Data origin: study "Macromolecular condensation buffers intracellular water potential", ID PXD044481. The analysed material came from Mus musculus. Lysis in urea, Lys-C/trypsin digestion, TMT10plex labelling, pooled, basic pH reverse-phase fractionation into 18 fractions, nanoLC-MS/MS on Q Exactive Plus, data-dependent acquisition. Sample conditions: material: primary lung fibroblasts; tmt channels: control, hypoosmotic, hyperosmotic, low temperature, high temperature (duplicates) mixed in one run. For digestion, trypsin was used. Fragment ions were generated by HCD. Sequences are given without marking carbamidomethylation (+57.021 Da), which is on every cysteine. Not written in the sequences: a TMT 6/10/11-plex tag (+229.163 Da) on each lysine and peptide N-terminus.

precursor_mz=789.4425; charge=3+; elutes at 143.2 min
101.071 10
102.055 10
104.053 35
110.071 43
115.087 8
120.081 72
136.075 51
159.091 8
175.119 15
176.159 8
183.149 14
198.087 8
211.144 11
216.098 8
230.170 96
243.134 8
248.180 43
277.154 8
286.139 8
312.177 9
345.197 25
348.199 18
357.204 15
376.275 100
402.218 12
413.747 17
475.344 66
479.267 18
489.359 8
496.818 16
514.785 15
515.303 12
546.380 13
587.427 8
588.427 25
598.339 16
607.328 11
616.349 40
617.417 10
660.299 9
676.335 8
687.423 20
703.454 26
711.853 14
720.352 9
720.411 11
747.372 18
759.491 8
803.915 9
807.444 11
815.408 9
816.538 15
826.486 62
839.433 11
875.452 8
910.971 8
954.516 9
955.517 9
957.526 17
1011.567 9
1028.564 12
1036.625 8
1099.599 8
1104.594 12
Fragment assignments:
- 104.05: imm M
- 136.08: imm Y
- 183.15: internal-PL-CO
- 211.14: internal-PL
- 230.17: intact tag
- 277.15: internal-YL
- 376.28: y1+
- 402.22: b2+
- 475.34: y2+
- 515.30: b3+
- 588.43: y3+
- 598.34: b4-H2O+
- 616.35: b4+
- 703.45: y4+
- 816.54: y5+
- 826.49: b6+
- 957.53: b7+
- 1028.56: b8+
- 1036.63: y7+
- 1099.60: b9+
Ranking:
  GDITPLMAASSGGYLDIVK | 99%
Modifications: only the fixed ones
Chemical formula: C100[13C]8H178N22[15N]2O32S
Error: +3.7 ppm
Bond coverage: 13 of 18
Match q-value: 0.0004
Observed mass: 2365.306 Da
Order not fixed by the main ion series: G1-D2, P5-L6, S10-G12, G13-Y14